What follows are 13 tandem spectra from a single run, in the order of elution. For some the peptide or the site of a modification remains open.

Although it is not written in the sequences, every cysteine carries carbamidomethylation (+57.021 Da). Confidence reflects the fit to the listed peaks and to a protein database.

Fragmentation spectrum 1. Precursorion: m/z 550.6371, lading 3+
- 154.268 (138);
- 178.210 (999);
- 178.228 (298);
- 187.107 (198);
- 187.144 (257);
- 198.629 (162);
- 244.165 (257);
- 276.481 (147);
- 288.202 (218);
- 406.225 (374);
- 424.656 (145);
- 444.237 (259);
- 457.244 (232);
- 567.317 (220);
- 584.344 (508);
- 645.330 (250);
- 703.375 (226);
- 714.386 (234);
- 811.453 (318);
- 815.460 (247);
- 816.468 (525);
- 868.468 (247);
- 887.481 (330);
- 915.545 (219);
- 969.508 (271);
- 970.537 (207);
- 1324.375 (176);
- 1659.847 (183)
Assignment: KIENVPTGPNNK[+114.0429]PK, high
Bonds covered: 6 of 13
From protein: Peptidyl-prolyl cis-trans isomerase H (PPIH, O43447)
Residues: 153-166
Interpreted peaks: 244.165: y2 | 406.225: y6^2+ | 567.317: b5-NH3 | 584.344: b5 | 714.386: y5 | 811.453: y6 | 868.468: y7 | 969.508: y8

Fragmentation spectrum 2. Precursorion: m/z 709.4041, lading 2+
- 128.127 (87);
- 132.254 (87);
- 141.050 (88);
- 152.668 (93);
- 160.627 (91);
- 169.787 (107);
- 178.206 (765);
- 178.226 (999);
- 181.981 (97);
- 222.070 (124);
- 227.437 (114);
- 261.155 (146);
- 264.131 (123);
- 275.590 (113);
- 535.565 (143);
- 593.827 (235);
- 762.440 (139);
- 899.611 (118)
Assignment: LTQAK[+114.0429]SSTLINK, low
Interpreted peaks: 261.155: y2 | 593.827: y10-NH3^2+ | 762.440: y7

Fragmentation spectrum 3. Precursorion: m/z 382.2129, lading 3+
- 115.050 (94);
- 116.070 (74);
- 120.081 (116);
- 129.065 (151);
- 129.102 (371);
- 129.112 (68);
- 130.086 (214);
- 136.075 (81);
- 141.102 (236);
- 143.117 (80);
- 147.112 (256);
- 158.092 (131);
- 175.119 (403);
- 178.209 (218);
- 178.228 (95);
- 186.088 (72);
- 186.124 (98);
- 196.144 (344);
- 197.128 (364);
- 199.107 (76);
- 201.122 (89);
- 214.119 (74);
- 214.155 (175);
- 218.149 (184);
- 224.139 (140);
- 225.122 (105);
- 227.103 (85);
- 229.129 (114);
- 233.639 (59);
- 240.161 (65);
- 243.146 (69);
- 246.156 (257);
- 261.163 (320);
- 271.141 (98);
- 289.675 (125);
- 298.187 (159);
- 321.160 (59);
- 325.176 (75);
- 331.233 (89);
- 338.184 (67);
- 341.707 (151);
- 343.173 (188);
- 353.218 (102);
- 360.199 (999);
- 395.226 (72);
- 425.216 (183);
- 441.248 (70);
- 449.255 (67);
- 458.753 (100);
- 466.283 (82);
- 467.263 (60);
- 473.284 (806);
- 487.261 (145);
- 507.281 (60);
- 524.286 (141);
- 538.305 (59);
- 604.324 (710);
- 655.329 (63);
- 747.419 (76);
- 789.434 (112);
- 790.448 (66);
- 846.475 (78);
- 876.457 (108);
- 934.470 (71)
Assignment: QIGK[+114.0429]MLNAR, very high
Bonds covered: 5 of 8
From protein: Vesicle-fusing ATPase (NSF, P46459)
Residues: 272-280
Interpreted peaks: 158.092: y1-NH3 | 175.119: y1 | 186.088: internal-NA | 214.155: a2 | 224.139: b2-H2O | 225.122: b2-NH3 | 229.129: y2-NH3 | 246.156: y2 | 343.173: y3-NH3 | 360.199: y3 | 473.284: y4 | 524.286: b4-NH3 | 604.324: y5 | 655.329: b5-NH3

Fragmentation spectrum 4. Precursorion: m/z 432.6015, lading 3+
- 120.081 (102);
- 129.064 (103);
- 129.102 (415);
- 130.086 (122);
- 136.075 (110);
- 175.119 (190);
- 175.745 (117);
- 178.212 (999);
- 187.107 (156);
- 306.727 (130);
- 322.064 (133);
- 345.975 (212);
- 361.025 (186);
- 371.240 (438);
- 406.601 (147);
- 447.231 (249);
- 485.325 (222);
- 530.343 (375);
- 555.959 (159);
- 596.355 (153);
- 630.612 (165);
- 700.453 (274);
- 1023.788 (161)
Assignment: RLTPQAVK[+114.0429]IR, high
Bonds covered: 4 of 9
From protein: Eukaryotic translation initiation factor 2 subunit 1 (EIF2S1, P05198)
Residues: 183-192
Interpreted peaks: 175.119: y1 | 371.240: b3 | 530.343: y3 | 596.355: b5 | 700.453: y5

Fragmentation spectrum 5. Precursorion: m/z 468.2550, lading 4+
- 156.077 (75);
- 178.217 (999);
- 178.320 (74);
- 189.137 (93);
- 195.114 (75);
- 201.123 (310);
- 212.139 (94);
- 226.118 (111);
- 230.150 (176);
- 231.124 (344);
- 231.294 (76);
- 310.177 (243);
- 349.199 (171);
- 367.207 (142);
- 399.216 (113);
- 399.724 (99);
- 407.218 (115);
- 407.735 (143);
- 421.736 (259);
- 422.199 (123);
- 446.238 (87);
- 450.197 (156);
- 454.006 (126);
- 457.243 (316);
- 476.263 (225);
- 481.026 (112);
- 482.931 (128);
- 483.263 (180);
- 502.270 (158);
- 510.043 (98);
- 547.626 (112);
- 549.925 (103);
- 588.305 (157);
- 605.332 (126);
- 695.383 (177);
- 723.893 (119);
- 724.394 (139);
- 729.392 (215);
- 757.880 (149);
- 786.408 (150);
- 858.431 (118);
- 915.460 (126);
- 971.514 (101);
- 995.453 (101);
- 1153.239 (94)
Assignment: TKHPQLHIESK[+114.0429]FYK, very high
Bonds covered: 7 of 13
From protein: Casein kinase I isoform epsilon (CSNK1E, P49674)
Residues: 44-57
Interpreted peaks: 212.139: b2-H2O | 230.150: b2 | 310.177: y2 | 349.199: b3-H2O | 367.207: b3 | 421.736: b7^2+ | 457.243: y3 | 476.263: internal-HPQL | 547.626: y12^3+ | 786.408: y5 | 915.460: y6

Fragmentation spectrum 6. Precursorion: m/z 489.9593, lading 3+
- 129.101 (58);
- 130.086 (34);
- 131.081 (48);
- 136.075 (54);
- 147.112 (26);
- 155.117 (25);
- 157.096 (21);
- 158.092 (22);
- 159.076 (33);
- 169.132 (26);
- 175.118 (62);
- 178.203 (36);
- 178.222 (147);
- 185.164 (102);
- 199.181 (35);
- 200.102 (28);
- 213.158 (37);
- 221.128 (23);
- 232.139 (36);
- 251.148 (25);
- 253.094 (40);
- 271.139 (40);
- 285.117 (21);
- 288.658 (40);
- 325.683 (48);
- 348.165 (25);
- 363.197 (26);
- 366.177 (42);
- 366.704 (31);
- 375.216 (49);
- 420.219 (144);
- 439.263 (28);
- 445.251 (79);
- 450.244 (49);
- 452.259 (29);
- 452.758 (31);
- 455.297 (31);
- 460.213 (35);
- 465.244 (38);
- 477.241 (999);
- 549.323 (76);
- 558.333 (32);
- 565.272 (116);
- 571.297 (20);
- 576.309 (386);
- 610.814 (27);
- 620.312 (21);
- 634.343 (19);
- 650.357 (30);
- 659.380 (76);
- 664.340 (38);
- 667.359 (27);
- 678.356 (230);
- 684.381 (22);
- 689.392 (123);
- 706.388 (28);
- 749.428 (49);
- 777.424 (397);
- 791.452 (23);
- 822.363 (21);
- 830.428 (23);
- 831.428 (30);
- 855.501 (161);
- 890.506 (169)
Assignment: SALVK[+114.0429]PVTINVGR, high
Bonds covered: 8 of 12
From protein: Probable ATP-dependent RNA helicase DDX41 (DDX41, Q9UJV9)
Residues: 388-400
Interpreted peaks: 131.081: a2 | 158.092: y1-NH3 | 159.076: b2 | 175.118: y1 | 232.139: y2 | 445.251: y4 | 549.323: y9^2+ | 558.333: y5 | 659.380: y6 | 855.501: y8

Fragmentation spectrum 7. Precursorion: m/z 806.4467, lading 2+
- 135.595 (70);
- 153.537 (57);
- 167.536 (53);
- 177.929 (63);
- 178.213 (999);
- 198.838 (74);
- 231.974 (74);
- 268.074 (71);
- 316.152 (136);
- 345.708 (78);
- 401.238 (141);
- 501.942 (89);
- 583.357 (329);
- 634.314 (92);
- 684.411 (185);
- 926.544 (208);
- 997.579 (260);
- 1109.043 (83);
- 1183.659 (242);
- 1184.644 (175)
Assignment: LSDIWAK[+114.0429]TPPITR, very high
Bonds covered: 6 of 12
From protein: 7-dehydrocholesterol reductase (DHCR7, Q9UBM7)
Residues: 82-94
Interpreted peaks: 316.152: b3 | 583.357: y5 | 684.411: y6 | 926.544: y7 | 997.579: y8 | 1183.659: y9

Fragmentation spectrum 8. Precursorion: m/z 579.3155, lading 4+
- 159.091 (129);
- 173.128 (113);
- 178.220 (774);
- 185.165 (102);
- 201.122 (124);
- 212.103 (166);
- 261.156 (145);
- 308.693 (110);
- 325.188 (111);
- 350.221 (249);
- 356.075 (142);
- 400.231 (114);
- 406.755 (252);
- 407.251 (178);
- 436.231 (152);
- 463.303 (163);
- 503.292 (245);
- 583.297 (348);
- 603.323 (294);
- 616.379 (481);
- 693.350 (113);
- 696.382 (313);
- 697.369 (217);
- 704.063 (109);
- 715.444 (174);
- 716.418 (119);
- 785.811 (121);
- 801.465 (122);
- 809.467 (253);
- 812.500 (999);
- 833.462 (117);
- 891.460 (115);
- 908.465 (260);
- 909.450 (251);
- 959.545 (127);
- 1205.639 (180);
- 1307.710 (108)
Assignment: LVHLPSCTVFSNFPVIK[+114.0429]NK, very high
Bonds covered: 9 of 18
From protein: U3 small nucleolar RNA-associated protein 18 homolog (UTP18, Q9Y5J1)
Residues: 501-519
Interpreted peaks: 173.128: internal-TV-CO | 185.165: a2 | 201.122: internal-TV | 261.156: y2 | 308.693: y4^2+ | 350.221: b3 | 406.755: y6^2+ | 463.303: b4 | 503.292: y3 | 616.379: y4 | 715.444: y5 | 812.500: y6 | 908.465: b8 | 1307.710: y10

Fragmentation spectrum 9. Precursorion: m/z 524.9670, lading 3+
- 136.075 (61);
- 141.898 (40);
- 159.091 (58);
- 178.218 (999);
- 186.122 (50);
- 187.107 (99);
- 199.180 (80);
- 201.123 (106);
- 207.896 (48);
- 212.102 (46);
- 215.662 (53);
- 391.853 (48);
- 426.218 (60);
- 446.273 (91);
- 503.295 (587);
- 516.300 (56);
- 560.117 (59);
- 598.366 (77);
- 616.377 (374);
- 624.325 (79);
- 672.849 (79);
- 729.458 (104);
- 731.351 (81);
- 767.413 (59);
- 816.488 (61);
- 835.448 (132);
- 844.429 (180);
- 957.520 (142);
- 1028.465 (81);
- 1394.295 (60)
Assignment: SAK[+114.0429]SWGLILGTLGR, high
Bonds covered: 5 of 13
From protein: 2-(3-amino-3-carboxypropyl)histidine synthase subunit 1 (DPH1, Q9BZG8)
Residues: 281-294
Interpreted peaks: 159.091: Imm-W | 446.273: y4 | 503.295: y5 | 598.366: y6-H2O | 616.377: y6 | 729.458: y7 | 731.351: b6 | 844.429: b7 | 957.520: b8

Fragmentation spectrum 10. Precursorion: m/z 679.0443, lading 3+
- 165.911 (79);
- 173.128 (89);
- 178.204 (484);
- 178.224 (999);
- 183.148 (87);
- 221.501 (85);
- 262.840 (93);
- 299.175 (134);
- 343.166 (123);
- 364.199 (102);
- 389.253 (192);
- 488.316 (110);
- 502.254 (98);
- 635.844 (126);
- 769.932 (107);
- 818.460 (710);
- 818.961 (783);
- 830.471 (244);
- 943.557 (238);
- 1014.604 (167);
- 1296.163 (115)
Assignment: QAVTPPGLQEAINDLVK[+114.0429]K, high
Bonds covered: 8 of 17
From protein: Phosphoacetylglucosamine mutase (PGM3, O95394)
Residues: 470-487
Interpreted peaks: 299.175: b3 | 389.253: y2 | 488.316: y3 | 769.932: y13^2+ | 818.460: y14^2+ | 818.961: y14^2+ M+1 | 830.471: y6 | 943.557: y7 | 1014.604: y8

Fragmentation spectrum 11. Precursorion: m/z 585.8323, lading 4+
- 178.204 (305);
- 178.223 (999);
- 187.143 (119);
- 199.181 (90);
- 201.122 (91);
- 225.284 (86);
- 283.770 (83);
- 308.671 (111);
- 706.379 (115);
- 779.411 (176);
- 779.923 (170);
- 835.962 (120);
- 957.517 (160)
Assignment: VTLLGSVIFTFQHTQHLAISK, low
Interpreted peaks: 201.122: b2 | 779.411: y13^2+ | 835.962: y14^2+ | 957.517: y17^2+

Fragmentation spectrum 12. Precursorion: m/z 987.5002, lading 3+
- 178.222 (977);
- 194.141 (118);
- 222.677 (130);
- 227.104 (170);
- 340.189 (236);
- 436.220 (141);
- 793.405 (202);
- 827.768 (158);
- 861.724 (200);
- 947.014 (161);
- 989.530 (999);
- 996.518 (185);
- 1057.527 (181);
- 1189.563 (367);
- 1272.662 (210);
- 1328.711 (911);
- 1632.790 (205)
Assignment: LGWSPK[+114.0429]PGGDFGTAFPEIPVEFLQEK, low
Interpreted peaks: 227.104: internal-PE | 340.189: internal-PEI | 793.405: y6 | 989.530: y8 | 1328.711: y11 | 1632.790: b15

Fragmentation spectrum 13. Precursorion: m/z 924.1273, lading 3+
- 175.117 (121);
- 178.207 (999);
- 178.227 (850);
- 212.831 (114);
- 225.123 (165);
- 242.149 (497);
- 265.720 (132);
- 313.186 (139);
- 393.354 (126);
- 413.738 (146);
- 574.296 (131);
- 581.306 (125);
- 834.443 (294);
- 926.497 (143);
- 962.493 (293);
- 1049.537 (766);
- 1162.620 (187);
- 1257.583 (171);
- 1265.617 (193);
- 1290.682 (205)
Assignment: IQASTMAFK[+114.0429]QMEQISQFLQAAER, high
Bonds covered: 9 of 22
From protein: Transgelin-2 (TAGLN2, P37802)
Residues: 80-102
Interpreted peaks: 175.117: y1 | 225.123: b2-NH3 | 242.149: b2 | 313.186: b3 | 574.296: y5 | 834.443: y7 | 962.493: y8 | 1049.537: y9 | 1162.620: y10 | 1290.682: y11

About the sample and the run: Origin (species): Homo sapiens. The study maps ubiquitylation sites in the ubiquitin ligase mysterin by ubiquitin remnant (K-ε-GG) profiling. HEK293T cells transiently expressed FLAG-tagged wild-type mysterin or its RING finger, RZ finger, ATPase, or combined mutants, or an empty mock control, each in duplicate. Experimental condition: strain: HEK293T; material: cells; genotype: mysterin RING finger mutant (H4014N) overexpression; extract: K-ε-GG ubiquitin remnant peptide enrichment. enzyme=trypsin. Instrument used: Orbitrap Fusion Lumos. Fragmentation used: HCD.